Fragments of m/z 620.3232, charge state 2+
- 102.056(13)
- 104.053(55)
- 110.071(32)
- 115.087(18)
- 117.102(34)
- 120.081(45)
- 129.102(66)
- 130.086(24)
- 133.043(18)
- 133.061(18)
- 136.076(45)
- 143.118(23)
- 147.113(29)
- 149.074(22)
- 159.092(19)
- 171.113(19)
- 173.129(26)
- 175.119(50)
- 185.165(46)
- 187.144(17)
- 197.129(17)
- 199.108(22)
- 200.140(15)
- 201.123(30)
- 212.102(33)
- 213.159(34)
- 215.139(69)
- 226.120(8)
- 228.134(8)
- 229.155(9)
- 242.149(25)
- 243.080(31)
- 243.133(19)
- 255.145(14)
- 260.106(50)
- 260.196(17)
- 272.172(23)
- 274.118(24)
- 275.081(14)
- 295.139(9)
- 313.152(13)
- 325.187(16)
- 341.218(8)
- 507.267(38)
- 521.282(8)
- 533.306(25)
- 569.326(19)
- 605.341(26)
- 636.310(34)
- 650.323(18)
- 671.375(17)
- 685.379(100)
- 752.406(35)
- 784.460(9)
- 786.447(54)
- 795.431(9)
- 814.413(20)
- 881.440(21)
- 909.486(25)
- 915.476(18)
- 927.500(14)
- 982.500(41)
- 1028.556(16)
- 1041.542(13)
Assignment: TPNLEPGAWVR (high)
PTMs: none | Chemical formula: C56H86N16O16 | Theoretical neutral mass: 1238.6408 Da | Precursor error: -7.2 ppm | Backbone bonds with an ion: 5 of 10 | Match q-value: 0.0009 | Species: Neurospora crassa | Neutral mass: 1238.632 Da | Order not shown by the fragments: T1-P2, P6-V10
Fragment assignments:
- 102.056(13) "E immonium"
- 104.053(55) "unknown"
- 110.071(32) "unknown"
- 115.087(18) "unknown"
- 117.102(34) "unknown"
- 120.081(45) "unknown"
- 129.102(66) "unknown"
- 130.086(24) "unknown"
- 133.043(18) "unknown"
- 133.061(18) "unknown"
- 136.076(45) "unknown"
- 143.118(23) "unknown"
- 147.113(29) "unknown"
- 149.074(22) "unknown"
- 159.092(19) "W immonium"
- 171.113(19) "a2"
- 173.129(26) "unknown"
- 175.119(50) "y1"
- 185.165(46) "unknown"
- 187.144(17) "unknown"
- 197.129(17) "unknown"
- 199.108(22) "b2"
- 200.140(15) "unknown"
- 201.123(30) "unknown"
- 212.102(33) "unknown"
- 213.159(34) "unknown"
- 215.139(69) "unknown"
- 226.120(8) "unknown"
- 228.134(8) "unknown"
- 229.155(9) "unknown"
- 242.149(25) "unknown"
- 243.080(31) "unknown"
- 243.133(19) "unknown"
- 255.145(14) "unknown"
- 260.106(50) "unknown"
- 260.196(17) "unknown"
- 272.172(23) "unknown"
- 274.118(24) "unknown"
- 275.081(14) "unknown"
- 295.139(9) "b3-H2O"
- 313.152(13) "b3"
- 325.187(16) "unknown"
- 341.218(8) "unknown"
- 507.267(38) "unknown"
- 521.282(8) "y9^2+"
- 533.306(25) "unknown"
- 569.326(19) "unknown"
- 605.341(26) "unknown"
- 636.310(34) "unknown"
- 650.323(18) "unknown"
- 671.375(17) "unknown"
- 685.379(100) "y6"
- 752.406(35) "unknown"
- 784.460(9) "unknown"
- 786.447(54) "unknown"
- 795.431(9) "unknown"
- 814.413(20) "y7"
- 881.440(21) "unknown"
- 909.486(25) "y8-H2O"
- 915.476(18) "unknown"
- 927.500(14) "y8"
- 982.500(41) "unknown"
- 1028.556(16) "unknown"
- 1041.542(13) "y9"

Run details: Source species: Neurospora crassa. The digestion used trypsin. Measurements were performed with Q Exactive as the instrument.